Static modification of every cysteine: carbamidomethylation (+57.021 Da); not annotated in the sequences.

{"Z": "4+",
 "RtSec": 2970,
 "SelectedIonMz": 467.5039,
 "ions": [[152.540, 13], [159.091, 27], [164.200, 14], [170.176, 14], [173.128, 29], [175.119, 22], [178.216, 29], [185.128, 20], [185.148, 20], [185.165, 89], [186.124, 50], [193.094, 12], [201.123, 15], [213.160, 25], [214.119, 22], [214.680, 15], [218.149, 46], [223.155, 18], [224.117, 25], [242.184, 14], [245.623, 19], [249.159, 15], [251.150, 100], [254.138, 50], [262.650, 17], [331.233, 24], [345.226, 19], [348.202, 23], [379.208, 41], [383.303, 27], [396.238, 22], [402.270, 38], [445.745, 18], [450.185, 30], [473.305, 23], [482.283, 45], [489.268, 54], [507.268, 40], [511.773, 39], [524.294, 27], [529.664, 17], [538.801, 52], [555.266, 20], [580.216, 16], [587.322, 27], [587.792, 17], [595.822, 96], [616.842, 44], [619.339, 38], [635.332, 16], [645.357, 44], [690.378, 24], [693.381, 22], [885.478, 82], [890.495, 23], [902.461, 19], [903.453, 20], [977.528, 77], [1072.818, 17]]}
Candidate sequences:
- LHQQQPLHPEWAALAK (prob. 99%)
PTMs: none
Precursor mass error: -1.9 ppm
Backbone bonds with an ion: 10 of 15
Species: Homo sapiens
Observed mass: 1865.986 Da
Order not shown by the fragments: L1-H2, P6-L7, P9-W11, A15-K16
Marked peaks:
| m/z | ion |
|---|---|
| 251.15 | b2+ |
| 885.48 | y8+ |
| 254.14 | b4++ |
| 218.15 | y2+ |
| 616.84 | y11++ |
| 379.21 | b3+ |
| 507.27 | b4+ |
| 511.77 | y9++ |
| 402.27 | y4+ |
| 159.09 | immonium W |
| 331.23 | y3+ |
| 348.20 | PLH internal |
| 473.31 | y5+ |
| 245.62 | b4-NH3++ |
| 223.16 | a2+ |
| 635.33 | b5+ |
| 201.12 | y2-NH3+ |

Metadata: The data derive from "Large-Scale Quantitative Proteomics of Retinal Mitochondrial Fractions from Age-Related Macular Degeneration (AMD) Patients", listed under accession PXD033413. The sample was prepared from Homo sapiens. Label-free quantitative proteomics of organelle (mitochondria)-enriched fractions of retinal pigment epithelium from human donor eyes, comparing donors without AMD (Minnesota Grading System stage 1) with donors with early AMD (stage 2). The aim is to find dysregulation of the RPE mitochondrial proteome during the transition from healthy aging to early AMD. RPE pellets freeze/thawed, differential centrifugation to organelle-enriched fraction; surfactant cocktail extraction, precipitation, on-pellet tryptic digestion; nano-LC (65 cm C18, 180 min) Orbitrap Fusion Lumos DDA, HCD, 240k MS1 (IonStar label-free). Cleaved with trypsin. Data acquired on Orbitrap Fusion Lumos.